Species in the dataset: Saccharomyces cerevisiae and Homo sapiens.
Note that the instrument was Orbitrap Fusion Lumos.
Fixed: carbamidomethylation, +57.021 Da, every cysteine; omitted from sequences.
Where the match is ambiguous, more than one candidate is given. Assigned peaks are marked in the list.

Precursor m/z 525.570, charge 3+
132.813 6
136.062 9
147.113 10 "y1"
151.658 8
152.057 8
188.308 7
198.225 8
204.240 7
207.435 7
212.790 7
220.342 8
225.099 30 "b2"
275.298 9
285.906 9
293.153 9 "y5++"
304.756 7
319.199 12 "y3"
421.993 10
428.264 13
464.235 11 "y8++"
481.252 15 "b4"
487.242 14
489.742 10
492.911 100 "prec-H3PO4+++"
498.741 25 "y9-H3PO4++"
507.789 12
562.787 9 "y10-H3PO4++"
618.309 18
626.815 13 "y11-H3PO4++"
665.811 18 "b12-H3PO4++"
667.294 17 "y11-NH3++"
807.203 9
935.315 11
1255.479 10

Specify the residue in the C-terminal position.
Residue: lysine (K).

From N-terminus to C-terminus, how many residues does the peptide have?
The peptide is 13 residues long.

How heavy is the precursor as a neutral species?
Subtract 1.00728 from the m/z and multiply the result by 3: 1573.688 Da.

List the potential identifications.
SHQKS(+79.97)QVDHETAK (confidence 98%)

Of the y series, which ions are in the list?
y1, y3, y5 and y8.

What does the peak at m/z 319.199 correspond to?
That's y3 at m/z 319.199, in other words the last 3 residues (TAK), charge 1+.